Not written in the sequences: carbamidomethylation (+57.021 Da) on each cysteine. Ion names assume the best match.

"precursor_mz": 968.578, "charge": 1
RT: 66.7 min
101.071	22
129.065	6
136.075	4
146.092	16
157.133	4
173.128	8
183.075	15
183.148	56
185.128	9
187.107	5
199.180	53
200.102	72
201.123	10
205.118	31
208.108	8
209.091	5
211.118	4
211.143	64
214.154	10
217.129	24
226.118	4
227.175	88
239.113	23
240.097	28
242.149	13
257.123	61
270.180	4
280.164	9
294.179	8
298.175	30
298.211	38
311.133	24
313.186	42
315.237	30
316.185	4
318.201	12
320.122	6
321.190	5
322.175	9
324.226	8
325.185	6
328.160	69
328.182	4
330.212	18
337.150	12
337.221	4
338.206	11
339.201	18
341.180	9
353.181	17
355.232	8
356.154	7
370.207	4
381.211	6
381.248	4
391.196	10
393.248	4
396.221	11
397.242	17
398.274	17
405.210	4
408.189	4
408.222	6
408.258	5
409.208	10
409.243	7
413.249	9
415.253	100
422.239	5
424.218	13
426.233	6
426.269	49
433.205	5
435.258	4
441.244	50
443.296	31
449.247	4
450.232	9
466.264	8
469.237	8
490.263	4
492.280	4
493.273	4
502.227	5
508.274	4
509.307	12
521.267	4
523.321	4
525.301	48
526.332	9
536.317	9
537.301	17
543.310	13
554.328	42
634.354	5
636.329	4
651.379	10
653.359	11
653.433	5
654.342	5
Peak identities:
m/z 415.253: y4
m/z 227.175: b2
m/z 328.160: internal AQQ
m/z 199.180: a2
m/z 441.244: internal LAQQ
m/z 426.269: b4
m/z 525.301: y5-H2O
m/z 554.328: b5
m/z 313.186: internal LAQ
m/z 298.211: b3
m/z 205.118: y2
m/z 298.175: internal PLS
m/z 101.071: immonium Q
m/z 339.201: internal QPL
m/z 397.242: y4-H2O
m/z 398.274: a4
m/z 537.301: b5-NH3
m/z 543.310: y5
m/z 318.201: y3
m/z 653.359: y6-H2O
m/z 651.379: b6
m/z 280.164: internal PLS-H2O
m/z 526.332: a5
m/z 536.317: b5-H2O
m/z 409.243: b4-NH3
m/z 426.233: internal QPLS
m/z 408.258: b4-H2O
m/z 187.107: y2-H2O
m/z 654.342: y6-NH3
m/z 634.354: b6-NH3
Top candidate: ILAQQPLSV
Match confidence: 99%
Lower-ranked matches: none found
Modified residues: none | Intensity explained: 50% | Neutral mass: 967.571 Da | Residues the ladder does not order: S8-V9

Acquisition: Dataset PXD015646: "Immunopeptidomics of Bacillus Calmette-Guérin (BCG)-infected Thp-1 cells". The sample: organism: Homo sapiens infected with Mycobacterium bovis BCG; strain: THP-1; material: macrophage-like cells (PMA-differentiated); treatment: infection with BCG-GFP; extract: HLA class I-bound peptides (W6/32 immunoprecipitation); fraction: pooled odd HPLC fractions. The peptides went into the measurement without being digested by a protease. Instrument = Orbitrap Fusion Lumos.